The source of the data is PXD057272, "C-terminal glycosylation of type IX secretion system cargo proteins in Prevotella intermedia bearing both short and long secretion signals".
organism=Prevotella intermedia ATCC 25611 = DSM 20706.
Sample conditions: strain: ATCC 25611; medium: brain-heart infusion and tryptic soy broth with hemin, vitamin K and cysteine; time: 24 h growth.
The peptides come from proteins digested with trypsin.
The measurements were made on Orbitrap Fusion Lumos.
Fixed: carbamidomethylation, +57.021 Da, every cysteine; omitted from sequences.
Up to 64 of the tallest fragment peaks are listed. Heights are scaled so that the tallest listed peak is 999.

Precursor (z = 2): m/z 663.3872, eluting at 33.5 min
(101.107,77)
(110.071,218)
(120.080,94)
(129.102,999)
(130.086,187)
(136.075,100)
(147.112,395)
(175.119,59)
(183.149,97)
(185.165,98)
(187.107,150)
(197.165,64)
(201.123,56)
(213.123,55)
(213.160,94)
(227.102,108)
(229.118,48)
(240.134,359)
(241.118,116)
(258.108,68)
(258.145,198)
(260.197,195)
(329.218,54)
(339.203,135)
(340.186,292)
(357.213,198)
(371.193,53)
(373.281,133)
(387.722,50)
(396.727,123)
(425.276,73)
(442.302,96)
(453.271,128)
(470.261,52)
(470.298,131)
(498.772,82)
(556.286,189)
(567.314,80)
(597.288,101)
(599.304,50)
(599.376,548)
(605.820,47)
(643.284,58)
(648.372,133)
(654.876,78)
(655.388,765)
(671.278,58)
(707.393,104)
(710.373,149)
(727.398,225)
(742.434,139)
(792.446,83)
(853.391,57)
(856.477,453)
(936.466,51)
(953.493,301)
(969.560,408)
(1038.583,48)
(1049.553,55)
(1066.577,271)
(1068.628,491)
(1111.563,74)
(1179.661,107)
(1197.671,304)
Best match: KEVINE[+14.0157]PELIK (confidence 90%)
Modified residues: methylation on E6 | Chemical formula: C60H104N14O19 | Monoisotopic mass: 1324.7602 Da | Backbone bonds with an ion: 9 of 10 | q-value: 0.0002
Fragment assignments: 129.102 -> y1-H2O; 599.376 -> y5; 1068.628 -> y9; 856.477 -> y7; 969.560 -> y8; 147.112 -> y1; 240.134 -> b2-H2O; 1197.671 -> y10; 953.493 -> b8; 340.186 -> b3-NH3; 1066.577 -> b9; 727.398 -> b6; 258.145 -> b2; 357.213 -> b3; 260.197 -> y2; 130.086 -> y1-NH3; 710.373 -> b6-NH3; 742.434 -> y6; 339.203 -> b3-H2O; 373.281 -> y3; 470.298 -> b4; 453.271 -> b4-NH3; 241.118 -> b2-NH3; 227.102 -> PE internal; 1179.661 -> b10; 185.165 -> VI-CO internal; 442.302 -> a4; 213.160 -> VI internal; 567.314 -> b5-NH3; 654.876 -> p-NH3++; 101.107 -> a1; 258.108 -> NE[+14.0157] internal; 201.123 -> EV-CO internal; 1049.553 -> b9-NH3; 329.218 -> a3; 371.193 -> INE[+14.0157] internal; 470.261 -> VINE[+14.0157] internal; 936.466 -> b8-NH3; 1038.583 -> a9; 229.118 -> EV internal